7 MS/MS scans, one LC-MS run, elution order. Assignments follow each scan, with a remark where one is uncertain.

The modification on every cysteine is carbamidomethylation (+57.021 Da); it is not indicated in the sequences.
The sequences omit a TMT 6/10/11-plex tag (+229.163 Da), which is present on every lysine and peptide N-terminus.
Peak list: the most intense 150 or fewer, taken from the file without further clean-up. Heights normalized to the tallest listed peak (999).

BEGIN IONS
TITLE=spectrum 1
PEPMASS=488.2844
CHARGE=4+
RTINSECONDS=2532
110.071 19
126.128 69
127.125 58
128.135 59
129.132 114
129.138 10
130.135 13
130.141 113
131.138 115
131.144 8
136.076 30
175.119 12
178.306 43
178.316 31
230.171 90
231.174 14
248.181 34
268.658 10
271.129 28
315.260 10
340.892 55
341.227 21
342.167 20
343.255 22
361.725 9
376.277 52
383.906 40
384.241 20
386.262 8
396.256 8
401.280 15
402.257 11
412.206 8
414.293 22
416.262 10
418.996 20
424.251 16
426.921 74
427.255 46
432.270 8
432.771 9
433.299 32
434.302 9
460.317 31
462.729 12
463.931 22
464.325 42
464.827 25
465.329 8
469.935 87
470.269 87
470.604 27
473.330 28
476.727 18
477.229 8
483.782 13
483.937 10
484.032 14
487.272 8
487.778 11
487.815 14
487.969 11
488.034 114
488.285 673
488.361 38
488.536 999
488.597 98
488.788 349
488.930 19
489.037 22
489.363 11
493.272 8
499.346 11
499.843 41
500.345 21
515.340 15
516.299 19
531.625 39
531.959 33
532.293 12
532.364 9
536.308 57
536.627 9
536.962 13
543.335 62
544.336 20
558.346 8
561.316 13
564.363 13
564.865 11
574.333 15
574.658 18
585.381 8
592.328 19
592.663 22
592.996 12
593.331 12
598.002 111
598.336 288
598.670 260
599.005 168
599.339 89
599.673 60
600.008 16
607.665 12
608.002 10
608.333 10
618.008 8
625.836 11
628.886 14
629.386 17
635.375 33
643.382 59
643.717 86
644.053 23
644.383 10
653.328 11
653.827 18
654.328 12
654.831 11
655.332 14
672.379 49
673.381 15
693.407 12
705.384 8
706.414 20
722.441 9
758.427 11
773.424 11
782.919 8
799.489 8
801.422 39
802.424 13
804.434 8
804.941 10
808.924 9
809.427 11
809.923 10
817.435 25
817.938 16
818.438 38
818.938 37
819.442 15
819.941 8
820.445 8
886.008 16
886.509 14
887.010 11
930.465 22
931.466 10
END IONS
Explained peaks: none
Proposed sequence: not identified

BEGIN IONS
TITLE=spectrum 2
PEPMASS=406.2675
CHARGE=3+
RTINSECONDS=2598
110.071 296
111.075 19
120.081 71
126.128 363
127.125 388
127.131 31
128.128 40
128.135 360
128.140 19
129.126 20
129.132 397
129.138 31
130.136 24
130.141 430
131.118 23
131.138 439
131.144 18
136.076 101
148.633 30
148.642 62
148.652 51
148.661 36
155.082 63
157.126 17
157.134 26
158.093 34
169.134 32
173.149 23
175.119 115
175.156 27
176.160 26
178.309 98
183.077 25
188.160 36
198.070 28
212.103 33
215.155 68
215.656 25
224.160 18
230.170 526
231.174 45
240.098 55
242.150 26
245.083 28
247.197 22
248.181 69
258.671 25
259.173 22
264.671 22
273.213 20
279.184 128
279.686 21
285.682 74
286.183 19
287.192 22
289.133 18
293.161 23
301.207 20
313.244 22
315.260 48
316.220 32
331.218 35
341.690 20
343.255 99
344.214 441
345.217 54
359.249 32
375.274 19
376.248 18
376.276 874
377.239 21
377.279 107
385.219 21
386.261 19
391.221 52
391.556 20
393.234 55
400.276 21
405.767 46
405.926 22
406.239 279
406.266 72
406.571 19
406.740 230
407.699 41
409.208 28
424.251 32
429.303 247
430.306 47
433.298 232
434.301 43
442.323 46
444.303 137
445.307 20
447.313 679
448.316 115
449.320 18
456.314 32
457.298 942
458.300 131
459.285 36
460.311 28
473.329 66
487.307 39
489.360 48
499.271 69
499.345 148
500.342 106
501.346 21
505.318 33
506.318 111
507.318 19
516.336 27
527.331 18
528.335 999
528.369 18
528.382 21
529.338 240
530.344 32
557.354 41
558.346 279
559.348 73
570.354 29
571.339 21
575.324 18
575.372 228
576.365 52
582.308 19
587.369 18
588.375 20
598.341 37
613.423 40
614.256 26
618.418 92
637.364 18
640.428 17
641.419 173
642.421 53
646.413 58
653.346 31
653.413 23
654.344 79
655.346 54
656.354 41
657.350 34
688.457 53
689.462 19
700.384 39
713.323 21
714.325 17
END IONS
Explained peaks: 376.276 (y1+ +K); 447.313 (y2+ +A); 224.160 (y2++); 575.372 (y3+ +Q); 688.457 (y4+ +L); 344.214 (b1+ +N); 457.298 (b2+ +I); 528.335 (b3+ +A); 641.419 (b4+ +L); 359.249 (y1-NH3+); 558.346 (y3-NH3+); 316.220 (a1+); 429.303 (a2+); 613.423 (a4+); 242.150 (internal LQ); 230.170 (tag ion); 126.128 (reporter ion); 127.125 (reporter ion); 127.131 (reporter ion); 128.128 (reporter ion); 128.135 (reporter ion); 128.140 (reporter ion); 129.126 (reporter ion); 129.132 (reporter ion); 129.138 (reporter ion); 130.136 (reporter ion); 130.141 (reporter ion); 131.138 (reporter ion); 131.144 (reporter ion); 231.174 (tag ion M+1); 345.217 (b1+ M+1); 377.279 (y1+ M+1); 430.306 (a2+ M+1); 448.316 (y2+ M+1); 449.320 (y2+ M+2); 458.300 (b2+ M+1); 529.338 (b3+ M+1); 530.344 (b3+ M+2); 559.348 (y3-NH3+ M+1); 642.421 (b4+ M+1); 689.462 (y4+ M+1)
Proposed sequence: NIALQAK at M+1 (99%)
Elemental formula: C49[13C]8H100N12[15N]2O14
Calculated mass: 1214.7753 Da

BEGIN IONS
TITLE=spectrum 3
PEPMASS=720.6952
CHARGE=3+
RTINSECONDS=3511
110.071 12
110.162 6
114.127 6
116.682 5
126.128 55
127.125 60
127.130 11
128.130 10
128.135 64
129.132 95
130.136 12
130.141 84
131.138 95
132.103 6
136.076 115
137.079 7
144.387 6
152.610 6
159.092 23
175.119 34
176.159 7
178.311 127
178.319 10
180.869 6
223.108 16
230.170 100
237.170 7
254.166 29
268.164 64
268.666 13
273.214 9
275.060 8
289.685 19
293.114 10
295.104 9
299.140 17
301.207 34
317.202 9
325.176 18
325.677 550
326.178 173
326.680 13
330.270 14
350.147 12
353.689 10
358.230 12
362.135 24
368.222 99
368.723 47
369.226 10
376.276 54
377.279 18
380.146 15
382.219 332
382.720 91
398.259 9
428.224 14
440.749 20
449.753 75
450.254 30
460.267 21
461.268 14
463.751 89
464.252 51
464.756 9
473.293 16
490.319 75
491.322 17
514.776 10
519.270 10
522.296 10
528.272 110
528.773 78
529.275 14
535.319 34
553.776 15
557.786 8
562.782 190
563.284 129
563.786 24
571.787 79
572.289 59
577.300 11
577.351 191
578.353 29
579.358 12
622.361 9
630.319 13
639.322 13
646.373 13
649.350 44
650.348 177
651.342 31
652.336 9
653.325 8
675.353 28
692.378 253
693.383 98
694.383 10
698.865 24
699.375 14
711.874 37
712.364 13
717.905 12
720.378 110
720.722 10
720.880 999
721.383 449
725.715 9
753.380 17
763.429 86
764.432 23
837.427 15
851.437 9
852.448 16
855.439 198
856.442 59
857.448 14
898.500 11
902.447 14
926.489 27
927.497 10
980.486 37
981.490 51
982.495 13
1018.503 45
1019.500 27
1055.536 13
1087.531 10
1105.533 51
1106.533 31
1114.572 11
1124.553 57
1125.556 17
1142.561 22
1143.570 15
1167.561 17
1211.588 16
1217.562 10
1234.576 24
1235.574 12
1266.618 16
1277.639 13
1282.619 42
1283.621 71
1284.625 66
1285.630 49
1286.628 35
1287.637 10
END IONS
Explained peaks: 376.276 (y1+ +K); 490.319 (y2+ +N); 577.351 (y3+ +S); 692.378 (y4+ +N[Deamidated]); 855.439 (y5+ +Y); 428.224 (y5++); 1018.503 (y6+ +Y); 1105.533 (y7+ +S); 1234.576 (y8+ +E); 301.207 (b1+ +A); 398.259 (b2+ +P); 535.319 (b3+ +H); 268.164 (b3++); 650.348 (b4+ +D); 325.677 (b4++); 763.429 (b5+ +L); 382.219 (b5++); 926.489 (b6+ +Y); 463.751 (b6++); 1055.536 (b7+ +E); 528.272 (b7++); 1142.561 (b8+ +S); 571.787 (b8++); 653.325 (b9++ +Y); 473.293 (y2-NH3+); 675.353 (y4-NH3+); 837.427 (y5-H2O+); 1087.531 (y7-H2O+); 1217.562 (y8-NH3+); 519.270 (b7-H2O++); 1124.553 (b8-H2O+); 562.782 (b8-H2O++); 273.214 (a1+); 898.500 (a6+); 1114.572 (a8+); 293.114 (internal YE); 350.147 (internal PHD); 362.135 (internal YES-H2O); 380.146 (internal YES); 110.071 (immonium H); 136.076 (immonium Y); 230.170 (tag ion); 126.128 (reporter ion); 127.125 (reporter ion); 127.130 (reporter ion); 128.130 (reporter ion); 128.135 (reporter ion); 129.132 (reporter ion); 130.136 (reporter ion); 130.141 (reporter ion); 131.138 (reporter ion); 137.079 (immonium Y M+1); 268.666 (b3++ M+1); 326.178 (b4++ M+1); 326.680 (b4++ M+2); 377.279 (y1+ M+1); 382.720 (b5++ M+1); 464.252 (b6++ M+1); 464.756 (b6++ M+2); 491.322 (y2+ M+1); 528.773 (b7++ M+1); 529.275 (b7++ M+2); 563.284 (b8-H2O++ M+1); 563.786 (b8-H2O++ M+2); 572.289 (b8++ M+1); 578.353 (y3+ M+1); 579.358 (y3+ M+2); 693.383 (y4+ M+1); 694.383 (y4+ M+2); 764.432 (b5+ M+1); 856.442 (y5+ M+1); 857.448 (y5+ M+2); 927.497 (b6+ M+1); 1019.500 (y6+ M+1); 1106.533 (y7+ M+1); 1125.556 (b8-H2O+ M+1); 1143.570 (b8+ M+1); 1235.574 (y8+ M+1)
Proposed sequence: APHDLYESYYN[Deamidated]SNK (99%)
Elemental formula: C92[13C]8H144N20[15N]2O31
Calculated mass: 2159.0577 Da
Precursor error: +2.8 ppm

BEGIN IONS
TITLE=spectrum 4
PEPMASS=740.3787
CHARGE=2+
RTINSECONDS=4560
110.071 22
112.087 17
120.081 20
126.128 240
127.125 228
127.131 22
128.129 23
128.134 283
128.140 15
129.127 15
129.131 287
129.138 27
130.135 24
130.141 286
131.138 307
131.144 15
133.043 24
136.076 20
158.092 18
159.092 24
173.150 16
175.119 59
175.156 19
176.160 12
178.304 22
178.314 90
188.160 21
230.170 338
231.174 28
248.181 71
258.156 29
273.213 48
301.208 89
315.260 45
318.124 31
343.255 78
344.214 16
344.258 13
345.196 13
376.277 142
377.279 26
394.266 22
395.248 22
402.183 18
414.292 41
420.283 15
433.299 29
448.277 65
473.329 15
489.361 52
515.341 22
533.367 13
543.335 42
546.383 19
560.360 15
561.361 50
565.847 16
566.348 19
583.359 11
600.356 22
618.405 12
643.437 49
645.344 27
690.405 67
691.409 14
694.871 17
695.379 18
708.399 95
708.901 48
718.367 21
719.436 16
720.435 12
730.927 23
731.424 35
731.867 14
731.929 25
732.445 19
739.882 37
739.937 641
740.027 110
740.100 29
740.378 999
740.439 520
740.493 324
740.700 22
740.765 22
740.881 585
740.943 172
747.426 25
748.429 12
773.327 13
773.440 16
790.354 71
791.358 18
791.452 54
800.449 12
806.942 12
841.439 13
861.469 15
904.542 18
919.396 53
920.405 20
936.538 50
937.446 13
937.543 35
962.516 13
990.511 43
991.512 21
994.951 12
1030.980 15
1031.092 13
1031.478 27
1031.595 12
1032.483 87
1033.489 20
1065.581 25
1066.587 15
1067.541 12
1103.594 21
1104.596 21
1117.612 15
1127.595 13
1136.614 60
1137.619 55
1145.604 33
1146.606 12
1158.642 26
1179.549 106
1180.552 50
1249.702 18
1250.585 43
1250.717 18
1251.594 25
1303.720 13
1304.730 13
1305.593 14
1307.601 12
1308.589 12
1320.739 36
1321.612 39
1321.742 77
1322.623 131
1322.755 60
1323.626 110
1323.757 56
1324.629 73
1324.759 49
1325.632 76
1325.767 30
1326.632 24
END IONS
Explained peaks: 175.119 (y1+ +R); 790.354 (y7+); 919.396 (y8+ +E); 1032.483 (y9+ +L); 1179.549 (y10+ +F); 301.208 (b1+ +A); 448.277 (b2+ +F); 561.361 (b3+ +L); 690.405 (b4+ +E); 791.452 (b5+ +T); 904.542 (b6+ +L); 1145.604 (b9+ +D[Dehydrated]GS); 158.092 (y1-NH3+); 318.124 (y2-NH3+); 773.327 (y7-NH3+); 773.440 (b5-H2O+); 1127.595 (b9-H2O+); 273.213 (a1+); 420.283 (a2+); 533.367 (a3+); 1117.612 (a9+); 731.867 (prec-NH3++); 740.378 (prec++); 112.087 (immonium R-NH3); 120.081 (immonium F); 133.043 (immonium C(cam)); 230.170 (tag ion); 126.128 (reporter ion); 127.125 (reporter ion); 127.131 (reporter ion); 128.129 (reporter ion); 128.134 (reporter ion); 128.140 (reporter ion); 129.127 (reporter ion); 129.131 (reporter ion); 129.138 (reporter ion); 130.135 (reporter ion); 130.141 (reporter ion); 131.138 (reporter ion); 131.144 (reporter ion); 231.174 (tag ion M+1); 691.409 (b4+ M+1); 791.358 (y7+ M+1); 920.405 (y8+ M+1); 1033.489 (y9+ M+1); 1146.606 (b9+ M+1); 1180.552 (y10+ M+1)
Proposed sequence: AFLETLD[Dehydrated]GSCR (60%); else AFLETLDGS[Dehydrated]CR (25%)
Same sequence; the site is what is uncertain.

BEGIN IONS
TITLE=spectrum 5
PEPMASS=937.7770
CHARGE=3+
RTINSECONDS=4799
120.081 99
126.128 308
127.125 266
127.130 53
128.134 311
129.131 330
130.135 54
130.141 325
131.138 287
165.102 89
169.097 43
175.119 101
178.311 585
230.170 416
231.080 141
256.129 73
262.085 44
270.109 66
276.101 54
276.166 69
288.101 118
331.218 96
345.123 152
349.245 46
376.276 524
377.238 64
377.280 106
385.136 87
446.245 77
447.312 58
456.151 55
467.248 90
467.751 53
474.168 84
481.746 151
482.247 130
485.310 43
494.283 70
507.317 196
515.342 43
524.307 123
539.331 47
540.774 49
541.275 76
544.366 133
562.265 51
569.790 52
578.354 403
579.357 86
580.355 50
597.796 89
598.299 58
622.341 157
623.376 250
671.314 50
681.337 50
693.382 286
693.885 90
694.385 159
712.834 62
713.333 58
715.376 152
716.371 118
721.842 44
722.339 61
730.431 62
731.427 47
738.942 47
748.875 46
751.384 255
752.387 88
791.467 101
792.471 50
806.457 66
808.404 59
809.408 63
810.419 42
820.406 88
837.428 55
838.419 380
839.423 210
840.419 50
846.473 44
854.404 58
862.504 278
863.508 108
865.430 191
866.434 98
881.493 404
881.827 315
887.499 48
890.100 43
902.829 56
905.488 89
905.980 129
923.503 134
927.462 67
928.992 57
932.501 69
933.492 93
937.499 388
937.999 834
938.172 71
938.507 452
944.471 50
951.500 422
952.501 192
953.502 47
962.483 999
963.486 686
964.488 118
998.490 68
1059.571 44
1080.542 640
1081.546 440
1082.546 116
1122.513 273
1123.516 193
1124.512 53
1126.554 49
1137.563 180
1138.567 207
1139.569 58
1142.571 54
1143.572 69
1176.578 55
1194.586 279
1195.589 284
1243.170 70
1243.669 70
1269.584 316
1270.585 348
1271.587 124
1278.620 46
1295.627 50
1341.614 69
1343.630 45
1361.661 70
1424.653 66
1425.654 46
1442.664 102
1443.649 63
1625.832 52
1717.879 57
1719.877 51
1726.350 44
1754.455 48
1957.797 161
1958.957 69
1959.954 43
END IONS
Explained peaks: 376.276 (y1+ +K); 507.317 (y2+ +M); 578.354 (y3+ +A); 693.382 (y4+ +D); 808.404 (y5+ +D); 865.430 (y6+ +G); 962.483 (y7+ +P); 481.746 (y7++); 1122.513 (y8+ +C); 1269.584 (y9+ +F); 331.218 (b1+ +T); 494.283 (b2+ +Y); 622.341 (b3+ +Q); 751.384 (b4+ +E); 838.419 (b5+ +S); 951.500 (b6+ +L); 1080.542 (b7+ +E); 1137.563 (b8+ +G); 1194.586 (b9+ +G); 1341.614 (b10+ +M[Oxidation]); 1442.664 (b11+ +T); 944.471 (y7-H2O+); 820.406 (b5-H2O+); 933.492 (b6-H2O+); 1176.578 (b9-H2O+); 1424.653 (b11-H2O+); 810.419 (a5+); 923.503 (a6+); 262.085 (internal GGM[Oxidation]); 270.109 (internal PGD); 385.136 (internal PGDD); 120.081 (immonium F); 230.170 (tag ion); 126.128 (reporter ion); 127.125 (reporter ion); 127.130 (reporter ion); 128.134 (reporter ion); 129.131 (reporter ion); 130.135 (reporter ion); 130.141 (reporter ion); 131.138 (reporter ion); 377.280 (y1+ M+1); 482.247 (y7++ M+1); 579.357 (y3+ M+1); 580.355 (y3+ M+2); 694.385 (y4+ M+1); 752.387 (b4+ M+1); 809.408 (y5+ M+1); 839.423 (b5+ M+1); 840.419 (b5+ M+2); 866.434 (y6+ M+1); 952.501 (b6+ M+1); 953.502 (b6+ M+2); 963.486 (y7+ M+1); 964.488 (y7+ M+2); 1081.546 (b7+ M+1); 1082.546 (b7+ M+2); 1123.516 (y8+ M+1); 1124.512 (y8+ M+2); 1138.567 (b8+ M+1); 1139.569 (b8+ M+2); 1195.589 (b9+ M+1); 1270.585 (y9+ M+1); 1271.587 (y9+ M+2); 1425.654 (b11-H2O+ M+1)
Proposed sequence: TYQESLEGGM[Oxidation]TVFCPGDDAMK at M+1 (99%)
Elemental formula: C114[13C]8H190N26[15N]2O41S3
Calculated mass: 2809.3014 Da

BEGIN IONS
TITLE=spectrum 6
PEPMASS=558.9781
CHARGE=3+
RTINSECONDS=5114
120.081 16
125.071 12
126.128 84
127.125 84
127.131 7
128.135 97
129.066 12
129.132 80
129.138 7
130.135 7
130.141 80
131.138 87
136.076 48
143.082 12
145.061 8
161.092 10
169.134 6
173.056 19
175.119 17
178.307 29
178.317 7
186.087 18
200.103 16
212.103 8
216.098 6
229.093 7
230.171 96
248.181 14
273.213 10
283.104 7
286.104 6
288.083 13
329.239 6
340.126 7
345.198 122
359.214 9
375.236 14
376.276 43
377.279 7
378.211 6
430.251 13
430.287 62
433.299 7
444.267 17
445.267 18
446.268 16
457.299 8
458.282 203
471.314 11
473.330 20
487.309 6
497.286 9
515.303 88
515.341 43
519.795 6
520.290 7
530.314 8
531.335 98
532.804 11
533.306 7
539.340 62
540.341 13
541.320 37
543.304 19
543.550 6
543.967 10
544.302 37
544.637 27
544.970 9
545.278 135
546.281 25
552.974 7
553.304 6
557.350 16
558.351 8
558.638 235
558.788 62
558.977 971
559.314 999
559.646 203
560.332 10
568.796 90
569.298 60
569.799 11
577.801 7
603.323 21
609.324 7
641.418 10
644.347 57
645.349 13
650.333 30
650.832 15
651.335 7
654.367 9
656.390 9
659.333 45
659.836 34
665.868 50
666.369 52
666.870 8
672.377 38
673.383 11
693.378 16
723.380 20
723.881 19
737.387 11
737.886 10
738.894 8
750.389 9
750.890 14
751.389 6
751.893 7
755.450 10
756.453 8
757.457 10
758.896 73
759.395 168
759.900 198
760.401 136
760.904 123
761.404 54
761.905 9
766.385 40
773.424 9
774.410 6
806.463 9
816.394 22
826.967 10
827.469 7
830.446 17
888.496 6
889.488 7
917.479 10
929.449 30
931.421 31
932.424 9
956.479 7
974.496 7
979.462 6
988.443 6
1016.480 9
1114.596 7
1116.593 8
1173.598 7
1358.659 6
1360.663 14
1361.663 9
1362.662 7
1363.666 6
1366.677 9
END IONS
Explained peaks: 376.276 (y1+ +K); 539.340 (y2+ +Y); 1116.593 (y7+); 609.324 (y8++ +T); 665.868 (y9++ +I); 345.198 (b1+ +D); 458.282 (b2+ +I); 755.450 (b5+ +TPV); 541.320 (b3-H2O+); 430.287 (a2+); 531.335 (a3+); 552.974 (prec-H2O+++); 558.977 (prec+++); 136.076 (immonium Y); 230.171 (tag ion); 126.128 (reporter ion); 127.125 (reporter ion); 127.131 (reporter ion); 128.135 (reporter ion); 129.132 (reporter ion); 129.138 (reporter ion); 130.135 (reporter ion); 130.141 (reporter ion); 131.138 (reporter ion); 377.279 (y1+ M+1); 540.341 (y2+ M+1); 553.304 (prec-H2O+++ M+1); 559.314 (prec+++ M+1); 559.646 (prec+++ M+2); 666.369 (y9++ M+1); 666.870 (y9++ M+2); 756.453 (b5+ M+1)
Proposed sequence: DITPVMLDYK plus a sodium ion in place of a proton (+21.982 Da), site not determined (90%)

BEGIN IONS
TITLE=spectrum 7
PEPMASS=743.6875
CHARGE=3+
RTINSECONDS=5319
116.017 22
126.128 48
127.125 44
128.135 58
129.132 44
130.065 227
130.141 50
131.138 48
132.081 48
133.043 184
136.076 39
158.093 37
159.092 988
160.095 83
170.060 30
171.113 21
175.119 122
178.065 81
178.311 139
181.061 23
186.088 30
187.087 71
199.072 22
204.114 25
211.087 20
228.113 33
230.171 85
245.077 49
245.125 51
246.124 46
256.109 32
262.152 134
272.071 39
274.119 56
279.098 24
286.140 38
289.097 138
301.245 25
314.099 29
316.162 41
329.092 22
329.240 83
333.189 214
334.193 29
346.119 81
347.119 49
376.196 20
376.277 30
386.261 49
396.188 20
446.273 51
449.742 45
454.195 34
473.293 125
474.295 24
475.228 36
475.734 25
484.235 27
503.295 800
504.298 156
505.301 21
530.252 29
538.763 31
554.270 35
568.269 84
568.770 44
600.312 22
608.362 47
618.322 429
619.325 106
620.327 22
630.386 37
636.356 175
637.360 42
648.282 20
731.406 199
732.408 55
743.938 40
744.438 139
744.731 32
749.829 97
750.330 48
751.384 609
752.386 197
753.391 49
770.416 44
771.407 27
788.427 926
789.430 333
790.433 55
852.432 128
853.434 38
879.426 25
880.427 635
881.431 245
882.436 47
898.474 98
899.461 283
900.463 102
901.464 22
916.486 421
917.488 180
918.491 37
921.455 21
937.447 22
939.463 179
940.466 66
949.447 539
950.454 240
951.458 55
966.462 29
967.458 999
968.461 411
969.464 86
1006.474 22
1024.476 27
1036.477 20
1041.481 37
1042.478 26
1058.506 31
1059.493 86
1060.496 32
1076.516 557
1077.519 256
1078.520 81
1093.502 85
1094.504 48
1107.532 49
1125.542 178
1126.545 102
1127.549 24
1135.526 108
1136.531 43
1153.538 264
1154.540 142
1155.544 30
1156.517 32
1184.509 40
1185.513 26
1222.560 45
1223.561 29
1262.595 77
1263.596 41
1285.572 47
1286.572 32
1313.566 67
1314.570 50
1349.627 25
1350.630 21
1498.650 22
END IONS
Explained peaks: 175.119 (y1+ +R); 262.152 (y2+ +S); 333.189 (y3+ +A); 446.273 (y4+ +L); 503.295 (y5+ +G); 618.322 (y6+ +D); 731.406 (y7+ +L); 788.427 (y8+ +G); 916.486 (y9+ +Q); 1076.516 (y10+ +C); 538.763 (y10++); 1262.595 (y11+ +W); 1349.627 (y12+ +S); 329.240 (b1+ +V); 386.261 (b2+ +G); 473.293 (b3+ +S); 636.356 (b4+ +Y); 751.384 (b5+ +D); 880.427 (b6+ +E); 967.458 (b7+ +S); 1153.538 (b8+ +W); 1313.566 (b9+ +C); 1498.650 (b11+ +QG); 158.093 (y1-NH3+); 245.125 (y2-NH3+); 316.162 (y3-NH3+); 600.312 (y6-H2O+); 770.416 (y8-H2O+); 771.407 (y8-NH3+); 898.474 (y9-H2O+); 899.461 (y9-NH3+); 449.742 (y9-H2O++); 1058.506 (y10-H2O+); 1059.493 (y10-NH3+); 530.252 (y10-NH3++); 949.447 (b7-H2O+); 1135.526 (b8-H2O+); 301.245 (a1+); 608.362 (a4+); 852.432 (a6+); 939.463 (a7+); 1125.542 (a8+); 1285.572 (a9+); 171.113 (internal GL); 186.088 (internal QG); 245.077 (internal DE); 246.124 (internal SW-CO); 256.109 (internal SW-H2O); 274.119 (internal SW); 279.098 (internal YD); 286.140 (internal GLD); 289.097 (internal CQ); 346.119 (internal CQG); 347.119 (internal WC); 133.043 (immonium C(cam)); 136.076 (immonium Y); 159.092 (immonium W); 230.171 (tag ion); 126.128 (reporter ion); 127.125 (reporter ion); 128.135 (reporter ion); 129.132 (reporter ion); 130.141 (reporter ion); 131.138 (reporter ion); 160.095 (immonium W M+1); 334.193 (y3+ M+1); 474.295 (b3+ M+1); 504.298 (y5+ M+1); 505.301 (y5+ M+2); 619.325 (y6+ M+1); 620.327 (y6+ M+2); 637.360 (b4+ M+1); 732.408 (y7+ M+1); 752.386 (b5+ M+1); 753.391 (b5+ M+2); 789.430 (y8+ M+1); 790.433 (y8+ M+2); 853.434 (a6+ M+1); 881.431 (b6+ M+1); 882.436 (b6+ M+2); 900.463 (y9-NH3+ M+1); 901.464 (y9-NH3+ M+2); 917.488 (y9+ M+1); 918.491 (y9+ M+2); 940.466 (a7+ M+1); 950.454 (b7-H2O+ M+1); 951.458 (b7-H2O+ M+2); 968.461 (b7+ M+1); 969.464 (b7+ M+2); 1060.496 (y10-NH3+ M+1); 1077.519 (y10+ M+1); 1078.520 (y10+ M+2); 1126.545 (a8+ M+1); 1127.549 (a8+ M+2); 1136.531 (b8-H2O+ M+1); 1154.540 (b8+ M+1); 1155.544 (b8+ M+2); 1263.596 (y11+ M+1); 1286.572 (a9+ M+1); 1314.570 (b9+ M+1); 1350.630 (y12+ M+1)
Proposed sequence: VGSYDESWCQGLDGLASR (99%)
Elemental formula: C92[13C]4H146N25[15N]O33S
Calculated mass: 2228.0371 Da
Precursor error: +1.6 ppm
Specificity: one end was not made by the enzyme

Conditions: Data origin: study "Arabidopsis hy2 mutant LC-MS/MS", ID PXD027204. Organism of origin: Arabidopsis thaliana. Protein cleavage by trypsin. Setup: Orbitrap Fusion Lumos, HCD.